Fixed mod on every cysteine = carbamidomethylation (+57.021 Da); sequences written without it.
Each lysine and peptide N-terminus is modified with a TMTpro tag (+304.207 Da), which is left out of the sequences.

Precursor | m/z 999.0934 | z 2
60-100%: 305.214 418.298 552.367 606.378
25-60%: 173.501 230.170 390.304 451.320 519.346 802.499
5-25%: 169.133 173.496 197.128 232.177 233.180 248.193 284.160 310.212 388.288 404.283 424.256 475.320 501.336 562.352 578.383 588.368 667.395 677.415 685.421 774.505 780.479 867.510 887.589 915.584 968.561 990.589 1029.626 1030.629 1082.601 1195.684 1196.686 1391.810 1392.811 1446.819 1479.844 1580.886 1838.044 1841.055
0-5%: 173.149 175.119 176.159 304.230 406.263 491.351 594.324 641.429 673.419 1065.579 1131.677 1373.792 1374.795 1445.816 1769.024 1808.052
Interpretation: LTSPVINTSLDTK (near certain)
PTMs: only the fixed ones | Precursor mass error: +1.0 ppm | Bond coverage: 11 of 12 | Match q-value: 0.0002 | Protein: Ankyrin repeat domain 13a (Ankrd13a, A0A8I5ZL63) | Position in protein: 446-458 | Taxon: Rattus norvegicus | Order not shown by the fragments: P4-V5
Fragment annotation:
- PV-CO internal, 169.133
- PV internal, 197.128
- SPV internal, 284.160
- whole tag, 305.214
- PVI internal, 310.212
- a1, 390.304
- b1, 418.298
- PVIN internal, 424.256
- y1, 451.320
- a2, 491.351
- b2-H2O, 501.336
- b2, 519.346
- y2, 552.367
- a3, 578.383
- b3-H2O, 588.368
- b3, 606.378
- y3, 667.395
- b4-H2O, 685.421
- a5, 774.505
- y4, 780.479
- b5, 802.499
- y5, 867.510
- a6, 887.589
- b6, 915.584
- y6, 968.561
- b7, 1029.626
- b7 M+1, 1030.629
- y7-NH3, 1065.579
- y7, 1082.601
- y8, 1195.684
- y8 M+1, 1196.686
- y10-H2O, 1373.792
- y10-H2O M+1, 1374.795
- y10, 1391.810
- b11, 1445.816

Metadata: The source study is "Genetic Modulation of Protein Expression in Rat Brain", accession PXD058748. The sample is from Rattus norvegicus. Sample details: material: whole brain. The enzyme used for digestion was trypsin. Mass spectrometer: Orbitrap Fusion. Fragmentation method: HCD.